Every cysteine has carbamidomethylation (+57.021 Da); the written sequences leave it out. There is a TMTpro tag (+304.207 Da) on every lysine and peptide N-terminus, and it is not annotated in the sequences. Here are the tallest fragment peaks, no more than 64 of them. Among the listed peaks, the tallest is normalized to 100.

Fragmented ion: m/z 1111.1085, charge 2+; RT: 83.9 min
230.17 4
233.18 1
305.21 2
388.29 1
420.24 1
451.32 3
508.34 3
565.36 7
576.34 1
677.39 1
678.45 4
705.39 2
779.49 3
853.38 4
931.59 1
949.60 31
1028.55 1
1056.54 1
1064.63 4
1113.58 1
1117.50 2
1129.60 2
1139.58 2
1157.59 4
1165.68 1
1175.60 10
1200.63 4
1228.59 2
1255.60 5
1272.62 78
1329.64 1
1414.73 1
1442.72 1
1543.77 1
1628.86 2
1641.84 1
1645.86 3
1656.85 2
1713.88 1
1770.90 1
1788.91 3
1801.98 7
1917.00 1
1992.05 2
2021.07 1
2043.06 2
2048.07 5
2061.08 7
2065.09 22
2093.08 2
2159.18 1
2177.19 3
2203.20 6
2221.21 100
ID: DREGFFTN(deam)GLTLGGK (99%)
PTMs: deamidation on N8 | Chemical formula: C87[13C]14H159N21[15N]4O30 | Monoisotopic mass: 2220.2036 Da | Precursor mass error: -0.5 ppm | Cleavages seen: 12 of 14 | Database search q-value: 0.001 | From protein: Profilin-2 (Pfn2, Q9EPC6) | Organism: Rattus norvegicus | Observed mass: 2220.202 Da
Peak identities:
230.17 4 unknown
233.18 1 unknown
305.21 2 intact tag
388.29 1 unknown
420.24 1 b1
451.32 3 y1
508.34 3 y2
565.36 7 y3
576.34 1 b2
677.39 1 a3
678.45 4 y4
705.39 2 b3
779.49 3 y5
853.38 4 unknown
931.59 1 y7-18
949.60 31 y7
1028.55 1 a6
1056.54 1 b6
1064.63 4 y8
1113.58 1 unknown
1117.50 2 unknown
1129.60 2 a7
1139.58 2 b7-18
1157.59 4 b7
1165.68 1 y9
1175.60 10 unknown
1200.63 4 unknown
1228.59 2 unknown
1255.60 5 b8-17
1272.62 78 b8
1329.64 1 b9
1414.73 1 a10
1442.72 1 b10
1543.77 1 b11
1628.86 2 y13-17
1641.84 1 unknown
1645.86 3 unknown
1656.85 2 b12
1713.88 1 b13
1770.90 1 b14
1788.91 3 unknown
1801.98 7 y14
1917.00 1 unknown
1992.05 2 unknown
2021.07 1 unknown
2043.06 2 unknown
2048.07 5 unknown
2061.08 7 unknown
2065.09 22 unknown
2093.08 2 unknown
2159.18 1 unknown
2177.19 3 unknown
2203.20 6 unknown
2221.21 100 parent

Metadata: Species of origin: Rattus norvegicus. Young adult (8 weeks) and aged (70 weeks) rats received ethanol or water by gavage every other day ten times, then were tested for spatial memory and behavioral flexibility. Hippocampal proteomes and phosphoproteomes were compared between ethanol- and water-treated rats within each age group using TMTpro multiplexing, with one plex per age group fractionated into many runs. Experimental condition: material: hippocampus; time: young adult (8 weeks old at start); tmt mix: ethanol gavage and water gavage rats; fraction: 3. Protease: trypsin. MS used: Q Exactive HF.